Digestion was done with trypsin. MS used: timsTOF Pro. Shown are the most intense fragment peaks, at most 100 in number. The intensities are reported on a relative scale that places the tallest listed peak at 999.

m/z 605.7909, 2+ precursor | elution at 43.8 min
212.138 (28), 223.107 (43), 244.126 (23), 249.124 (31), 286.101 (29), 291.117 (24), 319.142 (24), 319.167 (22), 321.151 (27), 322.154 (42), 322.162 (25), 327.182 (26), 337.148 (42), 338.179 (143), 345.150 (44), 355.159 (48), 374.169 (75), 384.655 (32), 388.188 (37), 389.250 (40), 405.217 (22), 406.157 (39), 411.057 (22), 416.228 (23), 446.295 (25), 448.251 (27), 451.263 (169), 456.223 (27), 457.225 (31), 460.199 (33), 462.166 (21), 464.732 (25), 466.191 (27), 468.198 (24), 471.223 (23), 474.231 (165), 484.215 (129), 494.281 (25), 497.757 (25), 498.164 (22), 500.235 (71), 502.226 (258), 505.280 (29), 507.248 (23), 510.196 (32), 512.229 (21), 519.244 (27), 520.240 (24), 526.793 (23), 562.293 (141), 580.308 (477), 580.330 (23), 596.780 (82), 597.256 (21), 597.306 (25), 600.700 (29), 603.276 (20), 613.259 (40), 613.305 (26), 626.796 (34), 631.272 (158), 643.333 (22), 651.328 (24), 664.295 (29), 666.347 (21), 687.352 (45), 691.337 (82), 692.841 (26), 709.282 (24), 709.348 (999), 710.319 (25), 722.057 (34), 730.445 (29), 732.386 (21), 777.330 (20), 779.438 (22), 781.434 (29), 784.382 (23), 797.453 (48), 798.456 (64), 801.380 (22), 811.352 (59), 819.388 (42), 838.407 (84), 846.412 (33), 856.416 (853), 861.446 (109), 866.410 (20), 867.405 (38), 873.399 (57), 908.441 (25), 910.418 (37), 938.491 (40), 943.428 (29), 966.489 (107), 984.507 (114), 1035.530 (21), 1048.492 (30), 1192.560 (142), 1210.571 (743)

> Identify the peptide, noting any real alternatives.
- [Gln->pyro-Glu]-QDKFEEIYR | 99%

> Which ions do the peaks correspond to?
709.348 is y5+, 856.416 is y6+, 1210.571 is prec+, 580.308 is y4+, 502.226 is b4+, 451.263 is y3+, 474.231 is a4+, 631.272 is b5+, 338.179 is y2+, 562.293 is y4-H2O+, 484.215 is b4-H2O+, 984.507 is y7+, 966.489 is y7-H2O+, 838.407 is y6-H2O+, 596.780 is prec-H2O++, 691.337 is y5-H2O+, 873.399 is b7+, 355.159 is b3+, 337.148 is b3-H2O+, 613.259 is b5-H2O+, 406.157 is int(FEE), 519.244 is int(FEEI), 321.151 is y2-NH3+, 520.240 is int(DKFE), 244.126 is int(DK), 603.276 is a5+

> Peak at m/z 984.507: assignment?
m/z 984.507 is assigned as y7+, that is, the last 7 residues (KFEEIYR), charge 1+.

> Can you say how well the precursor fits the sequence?
+0.5 ppm, based on a calculated m/z of 605.7906.

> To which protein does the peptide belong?
glycerophosphocholine cholinephosphodiesterase (enpp6, A0A6P6N4T0, Carassius auratus), residues 278 to 286; number of other genes with the same peptide: 1.